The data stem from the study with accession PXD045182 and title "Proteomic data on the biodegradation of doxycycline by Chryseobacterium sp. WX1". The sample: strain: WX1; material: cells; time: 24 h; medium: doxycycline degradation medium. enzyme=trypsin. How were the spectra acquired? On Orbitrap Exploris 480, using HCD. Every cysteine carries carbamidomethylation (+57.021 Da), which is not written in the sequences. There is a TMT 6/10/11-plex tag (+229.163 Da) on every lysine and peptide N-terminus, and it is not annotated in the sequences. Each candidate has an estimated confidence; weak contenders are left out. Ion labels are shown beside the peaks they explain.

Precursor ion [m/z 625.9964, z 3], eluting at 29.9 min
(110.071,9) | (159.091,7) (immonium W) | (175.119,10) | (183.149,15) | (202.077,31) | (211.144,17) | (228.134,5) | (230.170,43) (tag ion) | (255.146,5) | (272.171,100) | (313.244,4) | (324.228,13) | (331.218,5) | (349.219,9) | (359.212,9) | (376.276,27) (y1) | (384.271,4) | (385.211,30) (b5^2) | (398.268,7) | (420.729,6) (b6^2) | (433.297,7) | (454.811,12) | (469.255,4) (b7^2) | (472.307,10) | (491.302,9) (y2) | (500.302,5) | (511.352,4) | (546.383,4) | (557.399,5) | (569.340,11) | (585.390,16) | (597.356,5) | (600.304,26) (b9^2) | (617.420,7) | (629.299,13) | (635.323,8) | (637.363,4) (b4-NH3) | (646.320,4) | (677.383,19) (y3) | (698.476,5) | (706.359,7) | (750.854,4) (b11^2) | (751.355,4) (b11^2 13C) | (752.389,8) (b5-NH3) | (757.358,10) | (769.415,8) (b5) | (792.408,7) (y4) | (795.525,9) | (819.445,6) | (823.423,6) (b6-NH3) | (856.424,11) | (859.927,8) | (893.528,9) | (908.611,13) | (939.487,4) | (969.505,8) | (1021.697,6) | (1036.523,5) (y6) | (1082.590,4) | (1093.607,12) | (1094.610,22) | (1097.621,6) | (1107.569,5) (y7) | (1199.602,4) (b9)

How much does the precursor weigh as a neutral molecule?
Multiplying (m/z − 1.00728) by 3 gives a neutral mass of 1874.967 Da.

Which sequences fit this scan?
GRPNDAPFDWDK (firm)

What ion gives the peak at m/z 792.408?
m/z 792.408 is y4: the last 4 residues (DWDK), charge 1+.

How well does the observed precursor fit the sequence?
From the calculated m/z, 625.9966, an error of -0.4 ppm follows.

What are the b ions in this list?
b5, b6, b7, b9 and b11.